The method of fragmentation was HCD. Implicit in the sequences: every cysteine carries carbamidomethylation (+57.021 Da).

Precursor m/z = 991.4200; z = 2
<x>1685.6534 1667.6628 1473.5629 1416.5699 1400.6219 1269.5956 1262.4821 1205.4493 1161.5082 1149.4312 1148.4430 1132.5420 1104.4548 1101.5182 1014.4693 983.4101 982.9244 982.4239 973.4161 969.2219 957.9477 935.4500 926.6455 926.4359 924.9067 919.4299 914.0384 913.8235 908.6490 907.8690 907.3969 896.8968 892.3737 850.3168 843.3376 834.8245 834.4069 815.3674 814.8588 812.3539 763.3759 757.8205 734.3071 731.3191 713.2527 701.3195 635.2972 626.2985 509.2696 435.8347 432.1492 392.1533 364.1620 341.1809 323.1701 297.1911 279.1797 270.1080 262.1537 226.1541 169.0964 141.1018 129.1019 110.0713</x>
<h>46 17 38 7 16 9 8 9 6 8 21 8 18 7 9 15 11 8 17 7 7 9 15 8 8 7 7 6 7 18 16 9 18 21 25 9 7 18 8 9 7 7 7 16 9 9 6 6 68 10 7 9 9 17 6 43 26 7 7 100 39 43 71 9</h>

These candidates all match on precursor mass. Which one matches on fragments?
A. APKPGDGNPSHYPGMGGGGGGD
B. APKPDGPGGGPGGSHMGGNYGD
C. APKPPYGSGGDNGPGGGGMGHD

B, which is APKPDGPGGGPGGSHMGGNYGD. Looking at matched b and y ions, we get 9 for A, 20 for B and 6 for C.

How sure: high, 99%
Ions assigned: H immonium (110.07), a2 (141.10), b2 (169.10), internal PK (226.15), internal PDG (270.11), b3-H2O (279.18), b3 (297.19), internal KPD (341.18), internal GGNY (392.15), b5 (509.27), b15-H2O²⁺ (626.30), b15²⁺ (635.30), y7 (713.25), b19²⁺ (814.86), b10 (834.41), y19-NH3²⁺ (834.82), y19²⁺ (843.34), y8 (850.32), y20²⁺ (907.40), b21²⁺ (924.91), p-H2O²⁺ (982.42), p-NH3²⁺ (982.92), b14 (1132.54), y12 (1148.44), y13 (1205.45), y14 (1262.48), b15 (1269.60), b16 (1400.62), y16 (1416.57), y17 (1473.56), y19-H2O (1667.66), y19 (1685.65)